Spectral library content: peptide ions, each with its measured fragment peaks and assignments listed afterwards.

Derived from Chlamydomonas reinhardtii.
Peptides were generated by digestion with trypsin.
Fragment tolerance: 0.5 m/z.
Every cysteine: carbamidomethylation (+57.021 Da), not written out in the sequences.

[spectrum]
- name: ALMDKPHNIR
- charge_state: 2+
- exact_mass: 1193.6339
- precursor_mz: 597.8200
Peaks
moz = 185.12 ab = 4 assignment = b2 | moz = 209.15 ab = 2 | moz = 226.13 ab = 10 | moz = 244.12 ab = 5 | moz = 271.15 ab = 4 |
moz = 288.16 ab = 3 | moz = 318.58 ab = 2 | moz = 334.41 ab = 4 | moz = 357.11 ab = 2 | moz = 374.17 ab = 5 |
moz = 375.18 ab = 6 | moz = 378.79 ab = 3 | moz = 382.83 ab = 29 assignment = y6^2 | moz = 402.26 ab = 6 assignment = y3 | moz = 431.25 ab = 16 assignment = b4 |
moz = 432.27 ab = 3 assignment = b4 isotope | moz = 440.38 ab = 10 assignment = y7^2 | moz = 465.26 ab = 2 | moz = 497.05 ab = 5 | moz = 505.94 ab = 39 assignment = y8^2 |
moz = 512.56 ab = 3 | moz = 518.29 ab = 5 | moz = 539.39 ab = 10 assignment = y4 | moz = 540.35 ab = 3 assignment = y4 isotope | moz = 541.73 ab = 5 |
moz = 544.79 ab = 2 | moz = 559.24 ab = 5 | moz = 562.51 ab = 11 assignment = y9^2 | moz = 567.37 ab = 2 | moz = 567.98 ab = 2 |
moz = 572.26 ab = 3 | moz = 579.05 ab = 3 | moz = 580.15 ab = 7 | moz = 580.96 ab = 4 | moz = 586.26 ab = 2 |
moz = 587.99 ab = 4 | moz = 589.04 ab = 21 assignment = precursor-H2O^2 | moz = 590.03 ab = 5 | moz = 636.43 ab = 100 assignment = y5 | moz = 637.41 ab = 28 assignment = y5 isotope |
moz = 647.20 ab = 3 | moz = 664.23 ab = 7 | moz = 667.37 ab = 2 | moz = 704.42 ab = 3 | moz = 743.03 ab = 2 |
moz = 764.53 ab = 20 assignment = y6 | moz = 765.60 ab = 10 assignment = y6 isotope | moz = 766.43 ab = 2 | moz = 767.60 ab = 3 | moz = 772.08 ab = 5 |
moz = 776.73 ab = 22 | moz = 777.54 ab = 6 | moz = 793.53 ab = 4 assignment = b7 | moz = 812.21 ab = 9 | moz = 812.98 ab = 3 |
moz = 847.74 ab = 3 | moz = 862.61 ab = 2 assignment = y7-NH3 | moz = 879.55 ab = 12 assignment = y7 | moz = 880.53 ab = 6 assignment = y7 isotope | moz = 907.52 ab = 3 assignment = b8 |
moz = 1010.63 ab = 8 assignment = y8 | moz = 1011.62 ab = 5 assignment = y8 isotope | moz = 1020.62 ab = 5 assignment = b9 | moz = 1021.66 ab = 3 assignment = b9 isotope
Posterior probability: 0.99

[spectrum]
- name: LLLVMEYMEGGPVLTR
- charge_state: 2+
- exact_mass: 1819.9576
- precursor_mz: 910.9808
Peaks
moz = 389.29 ab = 23 assignment = y3 | moz = 585.47 ab = 52 assignment = y5 | moz = 586.48 ab = 13 assignment = y5 isotope | moz = 642.51 ab = 62 assignment = y6 | moz = 643.49 ab = 12 assignment = y6 isotope |
moz = 699.50 ab = 100 assignment = y7 or b6 | moz = 700.49 ab = 24 | moz = 746.50 ab = 11 | moz = 764.44 ab = 20 | moz = 780.59 ab = 11 |
moz = 789.68 ab = 13 | moz = 814.58 ab = 14 | moz = 828.54 ab = 56 assignment = y8 | moz = 829.51 ab = 19 assignment = y8 isotope | moz = 838.97 ab = 11 |
moz = 849.69 ab = 10 | moz = 856.99 ab = 13 | moz = 857.74 ab = 12 | moz = 862.58 ab = 32 assignment = b7 | moz = 863.55 ab = 11 assignment = b7 isotope |
moz = 867.82 ab = 11 | moz = 875.56 ab = 13 | moz = 879.35 ab = 11 | moz = 880.33 ab = 13 | moz = 881.33 ab = 10 |
moz = 884.07 ab = 13 | moz = 892.68 ab = 79 | moz = 893.51 ab = 58 | moz = 894.66 ab = 12 | moz = 895.54 ab = 23 |
moz = 896.53 ab = 16 | moz = 899.35 ab = 11 | moz = 959.67 ab = 73 assignment = y9 | moz = 960.61 ab = 17 assignment = y9 isotope | moz = 991.52 ab = 10 |
moz = 992.64 ab = 19 | moz = 993.53 ab = 33 assignment = b8 | moz = 994.77 ab = 12 | moz = 1009.67 ab = 12 | moz = 1016.56 ab = 11 |
moz = 1035.54 ab = 42 | moz = 1046.73 ab = 12 | moz = 1058.66 ab = 69 | moz = 1069.35 ab = 22 | moz = 1103.61 ab = 11 |
moz = 1104.76 ab = 15 | moz = 1122.65 ab = 87 assignment = y10 | moz = 1123.65 ab = 41 assignment = y10 isotope | moz = 1125.91 ab = 13 | moz = 1157.56 ab = 49 |
moz = 1158.52 ab = 10 | moz = 1179.69 ab = 34 assignment = b10 | moz = 1180.62 ab = 18 assignment = b10 isotope | moz = 1236.69 ab = 31 assignment = b11 | moz = 1237.66 ab = 19 assignment = b11 isotope |
moz = 1251.73 ab = 34 assignment = y11 | moz = 1252.69 ab = 13 assignment = y11 isotope | moz = 1320.79 ab = 20 | moz = 1382.69 ab = 31 assignment = y12 | moz = 1383.68 ab = 19 assignment = y12 isotope |
moz = 1432.80 ab = 29 assignment = b13 | moz = 1433.80 ab = 17 assignment = b13 isotope | moz = 1545.85 ab = 18 assignment = b14 | moz = 1546.92 ab = 15 assignment = b14 isotope
Posterior probability: 0.99